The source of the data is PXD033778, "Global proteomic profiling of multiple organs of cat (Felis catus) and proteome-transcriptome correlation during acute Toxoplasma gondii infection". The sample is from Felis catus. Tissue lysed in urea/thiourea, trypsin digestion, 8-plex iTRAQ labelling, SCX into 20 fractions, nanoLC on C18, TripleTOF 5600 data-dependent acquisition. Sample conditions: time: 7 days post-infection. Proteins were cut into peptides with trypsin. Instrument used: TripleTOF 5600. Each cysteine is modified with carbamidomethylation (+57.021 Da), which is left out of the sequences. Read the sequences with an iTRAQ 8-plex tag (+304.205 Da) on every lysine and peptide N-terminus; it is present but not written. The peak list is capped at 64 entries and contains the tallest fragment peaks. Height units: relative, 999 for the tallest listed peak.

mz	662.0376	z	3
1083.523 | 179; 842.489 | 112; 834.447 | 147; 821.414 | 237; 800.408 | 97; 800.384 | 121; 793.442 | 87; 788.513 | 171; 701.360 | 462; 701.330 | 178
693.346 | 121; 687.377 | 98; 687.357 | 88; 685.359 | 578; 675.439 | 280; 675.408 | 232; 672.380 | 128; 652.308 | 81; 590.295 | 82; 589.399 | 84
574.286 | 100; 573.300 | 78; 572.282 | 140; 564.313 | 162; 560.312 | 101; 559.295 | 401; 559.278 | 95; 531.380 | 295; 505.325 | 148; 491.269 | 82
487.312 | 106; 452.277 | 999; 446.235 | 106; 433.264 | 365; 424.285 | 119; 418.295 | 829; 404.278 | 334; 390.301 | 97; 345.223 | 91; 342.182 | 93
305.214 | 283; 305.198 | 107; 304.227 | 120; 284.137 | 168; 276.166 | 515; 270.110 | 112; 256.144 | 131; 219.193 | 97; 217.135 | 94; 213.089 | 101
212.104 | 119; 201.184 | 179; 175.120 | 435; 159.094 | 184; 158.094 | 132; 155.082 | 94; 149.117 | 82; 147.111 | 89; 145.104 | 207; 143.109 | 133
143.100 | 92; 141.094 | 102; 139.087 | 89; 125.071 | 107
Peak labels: y1 +R at 175.120, y3 +GL at 345.223, y7 at 685.359, y8 +D at 800.384, y10 +PW at 1083.523, b1 +V at 404.278, b2 +T at 505.325, b4 +IG at 675.439, b5 +L at 788.513, y1-NH3 at 158.094, y11-NH3++ at 590.295, b2-H2O at 487.312, internal-GPG at 212.104, imm(W) at 159.094, whole tag at 305.214
Proposed peptides:
  VTIGLLPWDGPGEGLR [0.99]
Modifications: only the fixed ones
Intensity explained: 27%
From protein: Inter-alpha-trypsin inhibitor heavy chain 4 (ITIH4, A0ABI7XZM6)
Protein positions: 901-916
Observed mass: 1983.091 Da